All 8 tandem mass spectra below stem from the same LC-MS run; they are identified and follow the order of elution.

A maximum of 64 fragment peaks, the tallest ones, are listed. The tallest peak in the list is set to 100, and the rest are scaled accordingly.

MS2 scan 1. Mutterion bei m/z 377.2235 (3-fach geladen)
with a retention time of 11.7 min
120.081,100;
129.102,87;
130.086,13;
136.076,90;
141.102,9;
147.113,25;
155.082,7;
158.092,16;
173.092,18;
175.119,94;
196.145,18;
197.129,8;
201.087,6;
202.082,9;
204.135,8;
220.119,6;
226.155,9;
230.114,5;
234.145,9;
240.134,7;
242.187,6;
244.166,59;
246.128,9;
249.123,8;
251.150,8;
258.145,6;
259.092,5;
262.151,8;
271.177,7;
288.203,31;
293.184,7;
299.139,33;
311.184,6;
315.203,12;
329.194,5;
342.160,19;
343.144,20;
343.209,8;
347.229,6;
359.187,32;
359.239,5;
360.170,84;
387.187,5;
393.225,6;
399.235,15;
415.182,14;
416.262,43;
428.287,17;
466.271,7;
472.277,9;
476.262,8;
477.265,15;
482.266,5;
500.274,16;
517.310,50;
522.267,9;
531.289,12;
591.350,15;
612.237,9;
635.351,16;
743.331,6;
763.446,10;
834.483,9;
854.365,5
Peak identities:
- y1-NH3, 158.092
- y1, 175.119
- b2, 242.187
- y2-NH3, 271.177
- y2, 288.203
- int(KEE), 387.187
- y3-NH3, 399.235
- y3, 416.262
- a4, 472.277
- b4-H2O, 482.266
- b4, 500.274
- y4, 517.310
Ranking:
* IKEEITQLR [0.98]
Formula: C49H88N14O16
Mass error: -1.4 ppm
Bonds covered: 6 of 8
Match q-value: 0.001
Organism: Homo sapiens

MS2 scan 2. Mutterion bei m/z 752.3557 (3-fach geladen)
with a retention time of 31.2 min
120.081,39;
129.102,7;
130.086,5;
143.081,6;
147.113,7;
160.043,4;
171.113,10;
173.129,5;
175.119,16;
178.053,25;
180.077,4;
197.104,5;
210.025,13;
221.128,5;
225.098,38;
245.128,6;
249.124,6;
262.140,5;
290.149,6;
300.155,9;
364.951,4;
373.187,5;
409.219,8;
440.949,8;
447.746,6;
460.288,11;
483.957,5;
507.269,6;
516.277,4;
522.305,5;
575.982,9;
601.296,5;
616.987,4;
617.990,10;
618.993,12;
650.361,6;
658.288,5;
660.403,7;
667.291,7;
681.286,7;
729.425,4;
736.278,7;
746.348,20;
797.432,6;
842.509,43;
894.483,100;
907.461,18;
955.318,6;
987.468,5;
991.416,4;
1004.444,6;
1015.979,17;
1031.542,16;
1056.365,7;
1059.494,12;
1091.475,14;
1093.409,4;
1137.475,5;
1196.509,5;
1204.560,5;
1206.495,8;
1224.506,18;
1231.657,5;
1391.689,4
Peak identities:
- F immonium, 120.081
- y1, 175.119
- a2, 197.104
- b2, 225.098
- int(PF), 245.128
- int(PFQ), 373.187
- y3, 409.219
- y7++, 447.746
- y8-H2O++, 507.269
- y8++, 516.277
- y4, 522.305
- y5, 650.361
- b12++, 681.286
- parent-H2O+++, 746.348
- y6, 797.432
- y7, 894.483
- y16++, 987.468
- y17++, 1015.979
- y8, 1031.542
- y18++, 1059.494
- b10-H2O, 1093.409
- a11, 1196.509
- b11-H2O, 1206.495
- b11, 1224.506
- y10, 1231.657
- y11, 1391.689
Ranking:
* HSGPENNQC[Carbamidomethyl]SLHPFQISFR [0.99]
Formula: C97H143N31O30S
Mass error: +5.1 ppm
Bonds covered: 12 of 18
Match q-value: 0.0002
Organism: Homo sapiens

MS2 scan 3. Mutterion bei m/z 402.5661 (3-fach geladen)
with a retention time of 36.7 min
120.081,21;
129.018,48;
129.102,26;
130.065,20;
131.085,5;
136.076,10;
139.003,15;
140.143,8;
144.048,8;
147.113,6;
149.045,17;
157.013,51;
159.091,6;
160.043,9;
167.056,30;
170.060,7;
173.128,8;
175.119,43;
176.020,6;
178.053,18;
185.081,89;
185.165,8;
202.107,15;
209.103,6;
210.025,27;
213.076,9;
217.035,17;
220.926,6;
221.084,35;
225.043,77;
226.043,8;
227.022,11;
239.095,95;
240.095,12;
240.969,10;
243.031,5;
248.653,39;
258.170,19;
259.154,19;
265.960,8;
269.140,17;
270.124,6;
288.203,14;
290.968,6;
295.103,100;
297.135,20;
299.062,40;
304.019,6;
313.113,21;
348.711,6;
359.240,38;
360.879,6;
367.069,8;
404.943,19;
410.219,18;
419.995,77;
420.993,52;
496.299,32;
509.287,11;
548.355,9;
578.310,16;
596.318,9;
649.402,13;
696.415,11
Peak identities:
- W immonium, 159.091
- y1, 175.119
- y4++, 248.653
- a2, 270.124
- y2, 288.203
- y6++, 348.711
- y3, 359.240
- y4, 496.299
- y6, 696.415
Ranking:
* [Gln->pyro-Glu]-QWLVSIHAIR [0.90]
Formula: C57H88N16O13
Mass error: +4.0 ppm
Bonds covered: 5 of 9
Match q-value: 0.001
Organism: Homo sapiens

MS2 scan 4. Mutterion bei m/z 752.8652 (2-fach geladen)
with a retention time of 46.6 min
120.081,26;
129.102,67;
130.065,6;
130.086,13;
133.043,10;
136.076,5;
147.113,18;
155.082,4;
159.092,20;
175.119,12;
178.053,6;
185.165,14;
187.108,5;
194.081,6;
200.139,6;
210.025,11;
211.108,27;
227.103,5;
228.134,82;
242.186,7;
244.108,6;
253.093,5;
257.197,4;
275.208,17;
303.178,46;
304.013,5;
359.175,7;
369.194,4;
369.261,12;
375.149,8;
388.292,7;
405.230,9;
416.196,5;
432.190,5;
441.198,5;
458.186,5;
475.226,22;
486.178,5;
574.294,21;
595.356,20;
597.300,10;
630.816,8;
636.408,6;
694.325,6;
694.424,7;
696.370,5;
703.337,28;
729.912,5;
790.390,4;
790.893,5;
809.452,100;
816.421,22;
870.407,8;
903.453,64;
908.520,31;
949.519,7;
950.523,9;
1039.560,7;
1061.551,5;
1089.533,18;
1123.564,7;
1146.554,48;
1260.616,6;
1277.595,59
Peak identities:
- W immonium, 159.092
- y1, 175.119
- a2, 200.139
- b2-NH3, 211.108
- b2, 228.134
- int(GW), 244.108
- y3, 303.178
- b3, 359.175
- int(MGW), 375.149
- b4, 416.196
- y5, 475.226
- y6, 574.294
- y13-H2O++, 694.325
- y7, 703.337
- y8, 816.421
- y9, 903.453
- y10, 1089.533
- y11, 1146.554
- y12, 1277.595
Ranking:
* VQMGWSIEVGDGAR [0.99]
Formula: C64H101N19O21S
Mass error: +1.2 ppm
Bonds covered: 10 of 13
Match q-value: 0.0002
Organism: Homo sapiens

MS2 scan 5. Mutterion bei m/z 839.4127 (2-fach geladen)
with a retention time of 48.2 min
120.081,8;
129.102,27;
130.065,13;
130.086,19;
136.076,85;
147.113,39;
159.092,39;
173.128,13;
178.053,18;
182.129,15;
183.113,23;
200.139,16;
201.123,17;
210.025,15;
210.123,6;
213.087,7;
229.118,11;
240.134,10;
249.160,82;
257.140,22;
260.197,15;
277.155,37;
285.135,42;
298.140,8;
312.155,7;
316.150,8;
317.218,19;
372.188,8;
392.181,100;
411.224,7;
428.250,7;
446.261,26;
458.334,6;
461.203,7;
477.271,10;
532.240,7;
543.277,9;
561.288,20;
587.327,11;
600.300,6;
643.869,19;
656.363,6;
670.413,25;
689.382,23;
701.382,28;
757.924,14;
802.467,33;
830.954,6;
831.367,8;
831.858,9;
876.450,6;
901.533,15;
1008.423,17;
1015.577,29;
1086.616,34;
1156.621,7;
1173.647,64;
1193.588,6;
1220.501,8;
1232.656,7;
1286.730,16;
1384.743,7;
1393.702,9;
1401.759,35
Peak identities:
- F immonium, 120.081
- y1-H2O, 129.102
- y1-NH3, 130.086
- Y immonium, 136.076
- y1, 147.113
- a2, 257.140
- y2, 260.197
- b2, 285.135
- int(PDV), 312.155
- int(PDVV), 411.224
- y4, 458.334
- y6, 670.413
- b8, 1008.423
- y10, 1193.588
- b10, 1220.501
- y12, 1393.702
Ranking:
* HFTVMNYDPDVVLK [0.90]
Formula: C77H116N18O22S
Mass error: -7.4 ppm
Bonds covered: 6 of 13
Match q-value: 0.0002
Organism: Homo sapiens
Probable co-eluting peptide: YLDLSANVLKDEGLK, charge 2, m/z 839.46; its peaks: b2 277.155, y3 317.218, b3 392.181, y4 446.261, y5 561.288, y6 689.382, y7 802.467, b8 876.450, y8 901.533, y9 1015.577, y10 1086.616, y11 1173.647, b11 1232.656, y12 1286.730, y13 1401.759

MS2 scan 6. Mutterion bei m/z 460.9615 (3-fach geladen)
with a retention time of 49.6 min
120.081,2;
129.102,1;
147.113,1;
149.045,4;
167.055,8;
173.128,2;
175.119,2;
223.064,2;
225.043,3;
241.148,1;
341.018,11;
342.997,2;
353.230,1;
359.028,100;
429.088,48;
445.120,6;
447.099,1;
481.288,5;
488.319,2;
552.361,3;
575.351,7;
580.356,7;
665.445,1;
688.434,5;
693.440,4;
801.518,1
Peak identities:
- y1, 175.119
- b4++, 241.148
- b3, 353.230
- b4, 481.288
- y4, 488.319
- a5, 552.361
- y5, 575.351
- b5, 580.356
- a6, 665.445
- y6, 688.434
- b6, 693.440
- y7, 801.518
Ranking:
* RPVQVLLSSLLR [0.99]
Formula: C62H113N19O16
Mass error: +1.0 ppm
Bonds covered: 7 of 11
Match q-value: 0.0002
Organism: Homo sapiens

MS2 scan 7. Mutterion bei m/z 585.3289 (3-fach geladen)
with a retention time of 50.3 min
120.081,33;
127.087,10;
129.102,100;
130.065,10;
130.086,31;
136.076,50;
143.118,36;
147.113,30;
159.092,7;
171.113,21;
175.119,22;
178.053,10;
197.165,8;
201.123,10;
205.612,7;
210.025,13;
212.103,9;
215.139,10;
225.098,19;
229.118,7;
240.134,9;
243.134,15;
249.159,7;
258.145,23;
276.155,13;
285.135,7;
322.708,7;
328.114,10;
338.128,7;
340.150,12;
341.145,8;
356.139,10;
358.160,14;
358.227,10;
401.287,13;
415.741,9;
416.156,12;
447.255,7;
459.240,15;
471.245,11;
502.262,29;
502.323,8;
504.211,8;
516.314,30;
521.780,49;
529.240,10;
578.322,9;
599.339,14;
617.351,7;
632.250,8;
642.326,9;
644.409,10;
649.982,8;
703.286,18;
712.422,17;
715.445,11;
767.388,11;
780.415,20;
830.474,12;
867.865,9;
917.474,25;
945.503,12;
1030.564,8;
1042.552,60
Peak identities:
- y1, 175.119
- y5++, 322.708
- int(PDD), 328.114
- int(ELD-H2O), 340.150
- int(ELD), 358.160
- y6++, 358.227
- y3, 401.287
- y7++, 415.741
- int(LELD), 471.245
- y4, 516.314
- y9++, 521.780
- y10++, 578.322
- b5, 599.339
- y5, 644.409
- b6, 712.422
- y6, 715.445
- y7, 830.474
- y8, 945.503
- y9, 1042.552
Ranking:
* KLELDIPDDAKDLIR [0.98]
Formula: C77H132N20O26
Mass error: +1.5 ppm
Bonds covered: 9 of 14
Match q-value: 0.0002
Organism: Homo sapiens

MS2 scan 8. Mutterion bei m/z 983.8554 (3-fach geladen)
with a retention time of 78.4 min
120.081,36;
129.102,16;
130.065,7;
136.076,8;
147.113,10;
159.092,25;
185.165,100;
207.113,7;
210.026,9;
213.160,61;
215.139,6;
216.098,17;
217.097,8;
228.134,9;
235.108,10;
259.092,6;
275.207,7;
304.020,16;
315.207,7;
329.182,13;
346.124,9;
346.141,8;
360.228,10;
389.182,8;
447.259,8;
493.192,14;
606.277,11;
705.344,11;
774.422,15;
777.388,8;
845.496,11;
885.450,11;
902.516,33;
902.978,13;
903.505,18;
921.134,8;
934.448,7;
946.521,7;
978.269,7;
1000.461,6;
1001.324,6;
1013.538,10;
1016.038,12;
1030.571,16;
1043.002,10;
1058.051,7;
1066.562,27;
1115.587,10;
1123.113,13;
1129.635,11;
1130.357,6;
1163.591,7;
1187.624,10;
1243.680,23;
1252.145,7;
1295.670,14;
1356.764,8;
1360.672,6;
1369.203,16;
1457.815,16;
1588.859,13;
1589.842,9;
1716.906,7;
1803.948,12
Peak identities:
- F immonium, 120.081
- y1-H2O, 129.102
- y1, 147.113
- a2, 185.165
- int(FS-CO), 207.113
- b2, 213.160
- int(IT), 215.139
- int(TN), 216.098
- int(FS-H2O), 217.097
- int(NL), 228.134
- int(FS), 235.108
- int(EE), 259.092
- y2, 275.207
- int(ITN), 329.182
- int(SEE), 346.124
- b3, 360.228
- b4, 447.259
- int(FSEE), 493.192
- b6, 705.344
- y7, 845.496
- y8, 902.516
- y9-NH3, 1013.538
- y18++, 1016.038
- y9, 1030.571
- y19-NH3++, 1058.051
- y19++, 1066.562
- y20++, 1123.113
- y10, 1129.635
- y21++, 1187.624
- y11, 1243.680
- y22++, 1252.145
- y23++, 1295.670
- y12, 1356.764
- y24-NH3++, 1360.672
- y24++, 1369.203
- y13, 1457.815
- y14, 1588.859
- y15, 1716.906
- y16, 1803.948
Ranking:
* VIFSEEITNLSQMTLNVQGPSC[Carbamidomethyl]ILKK [0.99]
Formula: C129H217N33O41S2
Mass error: +3.1 ppm
Bonds covered: 19 of 25
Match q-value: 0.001
Organism: Homo sapiens

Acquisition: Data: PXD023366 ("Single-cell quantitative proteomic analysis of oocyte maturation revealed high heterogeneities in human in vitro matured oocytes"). Sample species: Homo sapiens. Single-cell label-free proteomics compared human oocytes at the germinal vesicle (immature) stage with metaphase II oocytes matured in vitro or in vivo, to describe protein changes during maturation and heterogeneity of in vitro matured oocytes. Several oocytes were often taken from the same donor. Sample conditions: material: oocyte (single cell); time: metaphase II; treatment: in vivo maturation. Proteins were digested with trypsin. Peptides were fragmented with HCD and the spectra were recorded on Q Exactive HF.